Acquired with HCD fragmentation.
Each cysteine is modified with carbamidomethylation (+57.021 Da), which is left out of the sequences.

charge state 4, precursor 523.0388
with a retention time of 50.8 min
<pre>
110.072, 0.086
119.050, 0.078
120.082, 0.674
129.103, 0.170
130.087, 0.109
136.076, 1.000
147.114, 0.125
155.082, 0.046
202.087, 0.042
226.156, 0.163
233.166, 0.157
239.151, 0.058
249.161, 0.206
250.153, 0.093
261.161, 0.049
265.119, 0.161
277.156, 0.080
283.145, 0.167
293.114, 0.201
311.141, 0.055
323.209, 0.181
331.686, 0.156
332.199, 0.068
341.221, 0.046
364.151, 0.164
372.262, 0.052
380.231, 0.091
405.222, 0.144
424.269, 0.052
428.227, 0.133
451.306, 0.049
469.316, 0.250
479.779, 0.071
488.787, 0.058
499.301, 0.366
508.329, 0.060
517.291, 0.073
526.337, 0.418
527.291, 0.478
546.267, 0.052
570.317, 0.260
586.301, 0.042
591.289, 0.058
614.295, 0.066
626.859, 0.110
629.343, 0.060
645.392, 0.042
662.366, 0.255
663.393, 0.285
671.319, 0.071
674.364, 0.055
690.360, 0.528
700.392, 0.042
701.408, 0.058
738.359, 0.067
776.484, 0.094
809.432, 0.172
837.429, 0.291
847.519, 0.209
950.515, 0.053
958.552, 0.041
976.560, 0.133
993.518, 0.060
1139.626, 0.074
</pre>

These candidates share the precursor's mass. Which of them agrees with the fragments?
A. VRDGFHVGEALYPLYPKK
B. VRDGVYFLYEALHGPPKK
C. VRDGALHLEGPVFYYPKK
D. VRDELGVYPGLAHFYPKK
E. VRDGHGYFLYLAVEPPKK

It is B, VRDGVYFLYEALHGPPKK.

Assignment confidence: near certain
Marked peaks:
| m/z | ion |
|---|---|
| 110.072 | Imm-H |
| 120.082 | Imm-F |
| 129.103 | y1-H2O+ |
| 130.087 | y1-NH3+ |
| 136.076 | Imm-Y |
| 147.114 | y1+ |
| 155.082 | internal-GP |
| 226.156 | internal-PK |
| 233.166 | internal-FL-CO |
| 239.151 | b2-NH3+ |
| 249.161 | internal-LY-CO |
| 261.161 | internal-FL |
| 265.119 | internal-YE-CO |
| 277.156 | internal-LY |
| 283.145 | internal-YF-CO |
| 293.114 | internal-YE |
| 311.141 | internal-YF |
| 323.209 | internal-PPK |
| 332.199 | y6++ |
| 364.151 | internal-YEA |
| 372.262 | y3+ |
| 380.231 | y7-NH3++ |
| 428.227 | b4+ |
| 451.306 | y4-H2O+ |
| 469.316 | y4+ |
| 479.779 | y9-H2O++ |
| 488.787 | y9++ |
| 499.301 | a5+ |
| 526.337 | y5+ |
| 527.291 | b5+ |
| 570.317 | y10++ |
| 626.859 | y11++ |
| 662.366 | a6+ |
| 663.393 | y6+ |
| 690.360 | b6+ |
| 700.392 | y12++ |
| 776.484 | y7+ |
| 809.432 | a7+ |
| 837.429 | b7+ |
| 847.519 | y8+ |
| 950.515 | b8+ |
| 958.552 | y9-H2O+ |
| 976.560 | y9+ |
| 1139.626 | y10+ |